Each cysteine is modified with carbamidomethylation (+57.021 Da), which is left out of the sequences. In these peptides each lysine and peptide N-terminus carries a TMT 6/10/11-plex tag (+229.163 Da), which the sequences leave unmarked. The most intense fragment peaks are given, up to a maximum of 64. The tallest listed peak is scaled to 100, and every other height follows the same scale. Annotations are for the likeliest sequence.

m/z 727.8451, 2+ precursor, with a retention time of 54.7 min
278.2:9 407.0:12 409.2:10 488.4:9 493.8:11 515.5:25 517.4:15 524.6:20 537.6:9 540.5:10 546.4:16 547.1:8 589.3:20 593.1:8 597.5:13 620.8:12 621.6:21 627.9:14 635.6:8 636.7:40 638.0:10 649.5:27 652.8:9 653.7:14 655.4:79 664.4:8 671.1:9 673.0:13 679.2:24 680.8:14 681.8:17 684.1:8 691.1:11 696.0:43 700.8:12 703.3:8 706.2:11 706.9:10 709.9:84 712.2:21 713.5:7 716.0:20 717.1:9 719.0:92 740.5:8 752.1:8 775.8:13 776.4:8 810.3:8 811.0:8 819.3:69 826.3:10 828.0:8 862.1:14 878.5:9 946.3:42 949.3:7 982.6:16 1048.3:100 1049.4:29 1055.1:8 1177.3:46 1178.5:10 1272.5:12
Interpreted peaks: 278.2 (y2), 407.0 (y3), 593.1 (y5), 719.0 (prec-18(2+)), 862.1 (b6), 949.3 (b7), 1048.3 (b8), 1049.4 (b8 iso1), 1055.1 (y9), 1177.3 (b9), 1178.5 (b9 iso1)
Interpretation: AVNCTSSVEQM
Posterior probability: 0.95
Error: +0.9 ppm
Share of listed intensity explained: 26%
Observed mass: 1453.676 Da
Cleavage: one end was not made by the enzyme
Residues whose order the peaks leave open: A1-V2, N3-S6, Q10-M11

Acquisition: Organisms in this study: Homo sapiens and Mus musculus. Conditions of this sample: material: hippocampus; tmt channels: Ubqln2 knockout and wild type littermates mixed; method: TMT10-plex SPS-MS3, Orbitrap Fusion; fraction: 8. Digestion protease: trypsin. The technique used to fragment the peptides was CID. MS2 resolution: low (0.5 m/z tolerance).